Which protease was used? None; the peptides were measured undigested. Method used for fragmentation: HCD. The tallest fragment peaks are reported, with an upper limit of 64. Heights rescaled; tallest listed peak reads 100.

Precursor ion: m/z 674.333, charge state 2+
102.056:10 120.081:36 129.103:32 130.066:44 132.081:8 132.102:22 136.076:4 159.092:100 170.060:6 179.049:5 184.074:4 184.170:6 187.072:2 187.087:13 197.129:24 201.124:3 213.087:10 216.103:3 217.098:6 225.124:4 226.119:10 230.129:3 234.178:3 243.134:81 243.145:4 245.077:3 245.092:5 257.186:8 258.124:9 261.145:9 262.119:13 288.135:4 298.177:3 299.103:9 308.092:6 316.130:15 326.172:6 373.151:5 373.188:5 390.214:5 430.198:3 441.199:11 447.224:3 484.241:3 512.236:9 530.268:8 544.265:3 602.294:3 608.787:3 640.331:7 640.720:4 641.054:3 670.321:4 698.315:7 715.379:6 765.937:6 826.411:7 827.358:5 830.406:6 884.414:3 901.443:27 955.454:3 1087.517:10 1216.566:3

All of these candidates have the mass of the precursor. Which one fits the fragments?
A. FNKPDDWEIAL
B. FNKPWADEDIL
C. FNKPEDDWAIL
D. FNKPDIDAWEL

Chosen: D (FNKPDIDAWEL).

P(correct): 99%
Peak assignments:
* 159.092 = imm. W
* 243.134 = y2-18
* 120.081 = imm. F
* 901.443 = b8
* 132.102 = y1
* 316.130 = int(WE)
* 262.119 = b2
* 441.199 = int(PDID)
* 1087.517 = b9
* 102.056 = imm. E
* 213.087 = int(PD)
* 258.124 = int(AW)
* 512.236 = int(PDIDA)
* 261.145 = y2
* 698.315 = int(PDIDAW)
* 830.406 = b7
* 326.172 = int(PDI)
* 715.379 = b6
* 373.151 = int(DAW)
* 245.092 = b2-17
* 373.188 = b3-17
* 390.214 = b3
* 288.135 = int(WE-28)
* 243.145 = int(NK)
* 884.414 = b8-17
* 230.129 = int(AW-28)
* 602.294 = b5
* 544.265 = b9^2
* 1216.566 = b10
* 447.224 = y3
* 608.787 = b10^2
* 187.072 = int(DA)